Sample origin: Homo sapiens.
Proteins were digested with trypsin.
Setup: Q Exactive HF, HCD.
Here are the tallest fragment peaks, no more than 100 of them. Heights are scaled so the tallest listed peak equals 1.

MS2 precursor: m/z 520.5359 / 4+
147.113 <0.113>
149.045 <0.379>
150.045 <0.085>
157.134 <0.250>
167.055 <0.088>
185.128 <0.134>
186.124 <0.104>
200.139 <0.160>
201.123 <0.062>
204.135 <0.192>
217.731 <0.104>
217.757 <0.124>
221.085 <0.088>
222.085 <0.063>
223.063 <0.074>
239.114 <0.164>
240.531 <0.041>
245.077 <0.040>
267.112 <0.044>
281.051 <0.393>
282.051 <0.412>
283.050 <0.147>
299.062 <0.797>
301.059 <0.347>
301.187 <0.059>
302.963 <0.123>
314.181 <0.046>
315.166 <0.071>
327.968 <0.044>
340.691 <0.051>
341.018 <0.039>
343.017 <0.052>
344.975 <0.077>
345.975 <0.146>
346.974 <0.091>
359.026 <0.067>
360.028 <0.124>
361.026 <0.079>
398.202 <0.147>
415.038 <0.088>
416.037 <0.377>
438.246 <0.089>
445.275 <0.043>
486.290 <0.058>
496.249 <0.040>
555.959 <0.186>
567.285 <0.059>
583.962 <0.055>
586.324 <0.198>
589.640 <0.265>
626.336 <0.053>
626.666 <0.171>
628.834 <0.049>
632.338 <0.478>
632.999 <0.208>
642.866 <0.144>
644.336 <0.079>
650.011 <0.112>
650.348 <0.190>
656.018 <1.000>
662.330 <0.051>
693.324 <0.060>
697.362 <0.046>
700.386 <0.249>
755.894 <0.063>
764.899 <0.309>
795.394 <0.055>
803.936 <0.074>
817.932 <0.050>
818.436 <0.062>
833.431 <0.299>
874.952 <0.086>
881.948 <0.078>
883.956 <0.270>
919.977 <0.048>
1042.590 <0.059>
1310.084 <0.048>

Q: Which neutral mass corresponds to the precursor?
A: Subtract 1.00728 from the m/z and multiply the result by 4: 2078.114 Da.

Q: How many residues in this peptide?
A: It contains 18 residues.

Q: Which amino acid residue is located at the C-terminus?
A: That is lysine (K).

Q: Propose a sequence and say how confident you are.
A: IAKTHEDIEAQIREIQGK
Confidence in the match: 99%

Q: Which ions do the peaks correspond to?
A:
147.113  y(1) +K
204.135  y(2) +G
445.275  y(4) +IQ
486.290  y(8)^2
1042.590  y(9) +A
586.324  y(10)^2 +E
642.866  y(11)^2 +I
700.386  y(12)^2 +D
764.899  y(13)^2 +E
833.431  y(14)^2 +H
555.959  y(14)^3
883.956  y(15)^2 +T
589.640  y(15)^3
632.338  y(16)^3 +K
656.018  y(17)^3 +A
185.128  b(2) +IA
340.691  b(6)^2
795.394  b(7) +D
398.202  b(7)^2
817.932  b(14)^2
186.124  y(2)-H2O
314.181  y(3)-H2O
315.166  y(3)-NH3
755.894  y(13)-H2O^2
874.952  y(15)-H2O^2
157.134  a(2)
200.139  internal-AK
239.114  internal-TH
245.077  internal-ED
301.187  internal-AKT
438.246  internal-AKTH
496.249  internal-KTHE
818.436  b(14)^2 13C

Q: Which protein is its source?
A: Splicing factor 3B subunit 1 (SF3B1, O75533), residues 4 to 21.

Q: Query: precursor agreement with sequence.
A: The theoretical value, m/z 520.5353, yields a relative error of +1.2 ppm.

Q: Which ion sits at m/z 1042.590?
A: Ion y(9) is the peak at m/z 1042.590: the last 9 residues (AQIREIQGK), charge 1+.

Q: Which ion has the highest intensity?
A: Peak m/z 656.018 -> y(17)^3: the last 17 residues (AKTHEDIEAQIREIQGK), charge 3+.